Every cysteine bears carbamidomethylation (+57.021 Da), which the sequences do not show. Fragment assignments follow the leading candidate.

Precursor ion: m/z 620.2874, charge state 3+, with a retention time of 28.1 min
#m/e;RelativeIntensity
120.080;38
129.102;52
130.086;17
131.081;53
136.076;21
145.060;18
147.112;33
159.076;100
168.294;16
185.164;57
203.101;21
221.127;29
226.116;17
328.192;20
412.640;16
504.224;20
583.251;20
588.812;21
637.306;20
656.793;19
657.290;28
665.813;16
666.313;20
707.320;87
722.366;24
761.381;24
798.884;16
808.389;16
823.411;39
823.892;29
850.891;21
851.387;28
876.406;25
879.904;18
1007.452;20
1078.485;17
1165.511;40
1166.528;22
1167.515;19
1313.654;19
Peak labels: 147.112 [y1 +K] | 131.081 [y2++ +N] | 761.381 [y6] | 876.406 [y7 +D] | 1007.452 [y8 +M] | 504.224 [y8++] | 1078.485 [y9 +A] | 1165.511 [y10 +S] | 583.251 [y10++] | 656.793 [y11++ +F] | 707.320 [y12++ +T] | 850.891 [y15++ +SSL] | 159.076 [b2 +TG] | 129.102 [y1-H2O] | 130.086 [y1-NH3] | 145.060 [int. GS] | 120.080 [imm. F] | 657.290 [y11++ 13C] | 851.387 [y15++ 13C]
Match: TGSSLTFSAMDKEENNK
How sure: 99%
PTMs: none
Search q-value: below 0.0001
Neutral mass: 1857.840 Da
Order not shown by the fragments: T1-G2, S3-L5, K12-N15

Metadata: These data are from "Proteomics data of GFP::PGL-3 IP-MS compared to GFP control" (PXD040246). Source species: Caenorhabditis elegans. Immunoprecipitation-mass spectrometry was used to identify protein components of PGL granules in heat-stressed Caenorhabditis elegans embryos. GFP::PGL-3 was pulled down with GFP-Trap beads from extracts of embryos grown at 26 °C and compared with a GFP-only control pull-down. Experimental condition: material: embryos; treatment: heat stress (26 °C); extract: GFP-Trap immunoprecipitation. Proteins were subjected to digestion with trypsin. The instrument in this experiment was Orbitrap Exploris 480; ions were fragmented by HCD.